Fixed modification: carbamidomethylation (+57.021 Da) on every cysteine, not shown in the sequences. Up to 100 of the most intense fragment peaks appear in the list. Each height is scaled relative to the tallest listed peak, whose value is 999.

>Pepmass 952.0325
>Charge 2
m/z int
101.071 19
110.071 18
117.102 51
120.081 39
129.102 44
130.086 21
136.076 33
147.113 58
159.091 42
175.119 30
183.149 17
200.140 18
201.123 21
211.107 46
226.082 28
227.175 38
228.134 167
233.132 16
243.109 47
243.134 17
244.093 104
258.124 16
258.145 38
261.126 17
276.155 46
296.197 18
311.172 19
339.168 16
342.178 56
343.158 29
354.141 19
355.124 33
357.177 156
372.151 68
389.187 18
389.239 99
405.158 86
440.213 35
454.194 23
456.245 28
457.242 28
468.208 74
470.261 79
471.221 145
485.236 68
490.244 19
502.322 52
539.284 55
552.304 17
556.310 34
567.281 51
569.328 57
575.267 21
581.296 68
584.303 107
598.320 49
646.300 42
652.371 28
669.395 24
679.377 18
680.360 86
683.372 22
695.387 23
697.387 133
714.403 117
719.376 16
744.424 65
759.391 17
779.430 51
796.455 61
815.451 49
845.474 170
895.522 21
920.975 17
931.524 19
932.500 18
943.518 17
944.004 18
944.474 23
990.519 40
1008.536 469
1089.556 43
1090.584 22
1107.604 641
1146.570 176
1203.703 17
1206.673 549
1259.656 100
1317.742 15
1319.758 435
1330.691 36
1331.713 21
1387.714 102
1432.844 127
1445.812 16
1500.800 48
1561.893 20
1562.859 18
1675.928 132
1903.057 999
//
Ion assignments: y1 147.113, y2 276.155, y3 389.239, y4 502.322, y6 744.424, y7 845.474, y8 1008.536, y9 1107.604, y10 1206.673, y11 1319.758, y12 1432.844, y13 1561.893, y14 1675.928, b2 228.134, b3 342.178, b4 471.221, b5 584.303, b6 697.387, b7 796.455, b8 895.522, y1-H2O 129.102, y1-NH3 130.086, y2-H2O 258.145, y8-H2O 990.519, y9-NH3 1090.584, b2-NH3 211.107, b4-NH3 454.194, b5-NH3 567.281, b6-H2O 679.377, b6-NH3 680.360, b7-NH3 779.430, a2 200.140, a5 556.310, a6 669.395, p-NH3^2+ 943.518, p 1903.057, NE-H2O internal 226.082, LL internal 227.175, QN internal 243.109, EL internal 243.134, NE internal 244.093, NEL-H2O internal 339.168, QNE-H2O internal 354.141, NEL internal 357.177, QNE internal 372.151, TNQL internal 457.242, NELL internal 470.261, QNEL internal 485.236, imm. Q 101.071, imm. Y 136.076
Best candidate: VQNELLVVYTNQLLEK
Estimated confidence: almost certain, 99%
Molecular formula: C86H143N21O27
Theoretical neutral mass: 1902.0462 Da
Precursor mass error: +2.2 ppm
Bonds covered: 13 of 15
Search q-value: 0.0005
Neutral mass: 1902.050 Da
Residues the ladder does not order: V1-Q2, N11-Q12

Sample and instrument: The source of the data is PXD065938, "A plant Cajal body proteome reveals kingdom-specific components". Material from Nicotiana benthamiana was analysed. Digestion was done with trypsin. Fragment m/z values are singly charged equivalents where a charge could be assigned, and as recorded otherwise.